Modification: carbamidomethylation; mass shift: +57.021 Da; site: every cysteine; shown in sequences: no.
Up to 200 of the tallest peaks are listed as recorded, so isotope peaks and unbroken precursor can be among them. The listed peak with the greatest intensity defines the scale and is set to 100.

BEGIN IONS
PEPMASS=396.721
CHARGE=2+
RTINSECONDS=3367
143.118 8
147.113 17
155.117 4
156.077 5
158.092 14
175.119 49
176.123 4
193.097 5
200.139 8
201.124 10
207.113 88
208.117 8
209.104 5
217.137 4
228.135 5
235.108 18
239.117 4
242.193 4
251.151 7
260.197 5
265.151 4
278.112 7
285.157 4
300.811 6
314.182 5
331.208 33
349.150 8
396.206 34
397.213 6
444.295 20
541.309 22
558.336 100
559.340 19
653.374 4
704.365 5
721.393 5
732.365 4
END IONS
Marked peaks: 558.336 -> y5 | 207.113 -> a2 | 175.119 -> y1 | 331.208 -> y3 | 541.309 -> y5-NH3 | 444.295 -> y4 | 559.340 -> y5 iso1 | 235.108 -> b2 | 158.092 -> y1-NH3 | 200.139 -> NL-CO internal | 349.150 -> b3 | 208.117 -> a2 iso1 | 278.112 -> YN internal | 704.365 -> y6-NH3 | 314.182 -> y3-NH3 | 721.393 -> y6 | 228.135 -> NL internal | 285.157 -> NLG internal | 176.123 -> y1 iso1
Best hit: AYNLGVR
Confidence in the match: 0.99
Mods: none; Calculated mass: 791.4290 Da; Explained intensity: 76%; Backbone bonds with an ion: 5 of 6; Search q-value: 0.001; Peptide ends: one end was not made by the enzyme; Order not fixed by the main ion series: G5-V6

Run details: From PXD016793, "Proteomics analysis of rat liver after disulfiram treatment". Species of origin: Rattus norvegicus. The study asks how long-term dietary disulfiram changes the liver proteome in relation to its anti-obesity effects. Male Sprague-Dawley rats were fed standard diet alone or supplemented with a low or high dose of disulfiram for 12 weeks (8 per group). Livers were analysed by label-free proteomics. Experimental condition: strain: Sprague-Dawley; material: liver; treatment: disulfiram; dose: 100 mg/kg body weight; medium: standard diet; time: 12 weeks. Peptides were produced with trypsin as the protease. Acquisition details: instrument Q Exactive, fragmentation HCD.